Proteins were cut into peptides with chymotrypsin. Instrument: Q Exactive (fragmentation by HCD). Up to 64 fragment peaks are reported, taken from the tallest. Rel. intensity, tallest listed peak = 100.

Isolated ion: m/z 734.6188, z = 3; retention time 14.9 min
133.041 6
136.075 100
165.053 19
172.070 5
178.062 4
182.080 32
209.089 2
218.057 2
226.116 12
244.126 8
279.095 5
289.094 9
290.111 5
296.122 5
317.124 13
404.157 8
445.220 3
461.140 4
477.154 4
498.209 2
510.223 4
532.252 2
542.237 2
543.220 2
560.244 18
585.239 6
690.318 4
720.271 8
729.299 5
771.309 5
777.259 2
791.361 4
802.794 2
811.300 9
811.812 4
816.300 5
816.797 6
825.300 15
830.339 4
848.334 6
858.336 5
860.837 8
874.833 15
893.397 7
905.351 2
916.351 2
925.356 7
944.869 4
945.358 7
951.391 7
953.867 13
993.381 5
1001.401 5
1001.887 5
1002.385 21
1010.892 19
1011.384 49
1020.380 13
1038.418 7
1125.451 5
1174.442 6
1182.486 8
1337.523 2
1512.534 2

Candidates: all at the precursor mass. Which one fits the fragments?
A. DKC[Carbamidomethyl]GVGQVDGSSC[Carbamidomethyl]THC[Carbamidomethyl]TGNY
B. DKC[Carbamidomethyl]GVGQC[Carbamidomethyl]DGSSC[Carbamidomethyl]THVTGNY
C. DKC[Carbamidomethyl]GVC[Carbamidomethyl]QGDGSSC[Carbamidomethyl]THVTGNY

Which one? C, DKC[Carbamidomethyl]GVC[Carbamidomethyl]QGDGSSC[Carbamidomethyl]THVTGNY. Matched b and y ions by option: 9 for A, 19 for B and 21 for C.

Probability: 99%
Peak identities: y1 = 182.080, y2 = 296.122, y6 = 690.318, y7 = 791.361, y8 = 951.391, y9 = 1038.418, y10 = 1125.451, y11 = 1182.486, b2 = 244.126, b3 = 404.157, b5 = 560.244, b6 = 720.271, b7 = 848.334, b8 = 905.351, b9 = 1020.380, b14 = 1512.534, b15²⁺ = 825.300, b16²⁺ = 874.833, b17²⁺ = 925.356, b18²⁺ = 953.867, b19²⁺ = 1010.892, y2-NH3 = 279.095, b2-H2O = 226.116, b5-H2O = 542.237, b5-NH3 = 543.220, b15-H2O²⁺ = 816.300, b15-NH3²⁺ = 816.797, b17-H2O²⁺ = 916.351, b18-H2O²⁺ = 944.869, b18-NH3²⁺ = 945.358, b19-H2O²⁺ = 1001.887, a5 = 532.252, int. GN = 172.070, int. C[Carbamidomethyl]G = 218.057, int. C[Carbamidomethyl]Q = 289.094, int. C[Carbamidomethyl]GV = 317.124, int. KC[Carbamidomethyl]GV = 445.220, int. C[Carbamidomethyl]QGD = 461.140, int. C[Carbamidomethyl]GVC[Carbamidomethyl] = 477.154, int. C[Carbamidomethyl]THV = 498.209, C(cam) immonium = 133.041, Y immonium = 136.075